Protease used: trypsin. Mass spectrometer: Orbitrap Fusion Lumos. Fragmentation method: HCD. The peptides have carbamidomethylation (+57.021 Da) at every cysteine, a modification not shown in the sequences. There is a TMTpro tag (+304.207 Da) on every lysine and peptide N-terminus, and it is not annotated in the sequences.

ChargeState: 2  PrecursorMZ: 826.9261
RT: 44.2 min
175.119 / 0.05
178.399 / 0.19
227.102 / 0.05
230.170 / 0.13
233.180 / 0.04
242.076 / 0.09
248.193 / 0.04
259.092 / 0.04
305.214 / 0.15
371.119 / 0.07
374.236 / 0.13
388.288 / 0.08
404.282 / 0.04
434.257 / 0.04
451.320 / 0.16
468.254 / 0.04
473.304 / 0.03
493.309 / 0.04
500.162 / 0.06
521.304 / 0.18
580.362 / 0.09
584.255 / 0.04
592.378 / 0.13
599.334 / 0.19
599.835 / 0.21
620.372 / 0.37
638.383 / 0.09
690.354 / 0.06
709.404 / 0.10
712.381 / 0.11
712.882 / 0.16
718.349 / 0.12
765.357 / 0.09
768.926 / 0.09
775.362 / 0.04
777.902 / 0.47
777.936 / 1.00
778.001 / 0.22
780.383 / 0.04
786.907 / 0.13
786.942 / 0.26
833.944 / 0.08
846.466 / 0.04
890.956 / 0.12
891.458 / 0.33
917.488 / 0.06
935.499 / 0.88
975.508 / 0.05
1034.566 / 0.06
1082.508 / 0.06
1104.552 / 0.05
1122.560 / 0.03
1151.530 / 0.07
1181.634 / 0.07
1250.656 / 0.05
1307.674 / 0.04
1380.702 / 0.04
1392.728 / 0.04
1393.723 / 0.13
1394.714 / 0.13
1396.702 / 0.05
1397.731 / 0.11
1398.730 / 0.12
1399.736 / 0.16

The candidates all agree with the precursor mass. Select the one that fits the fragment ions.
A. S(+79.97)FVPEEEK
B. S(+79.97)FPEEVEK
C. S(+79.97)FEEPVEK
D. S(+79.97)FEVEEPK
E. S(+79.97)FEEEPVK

Pick A, S(+79.97)FVPEEEK.

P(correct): 0.99
Fragment ions: 451.320 = y1 | 580.362 = y2 | 709.404 = y3 | 935.499 = y5 | 468.254 = y5^2 | 1034.566 = y6 | 1181.634 = y7 | 718.349 = b3 | 917.488 = y5-18 | 521.304 = b2-98 | 620.372 = b3-98 | 846.466 = b5-98 | 975.508 = b6-98 | 1104.552 = b7-98 | 690.354 = a3 | 777.936 = precursor-98^2 | 305.214 = cleaved tag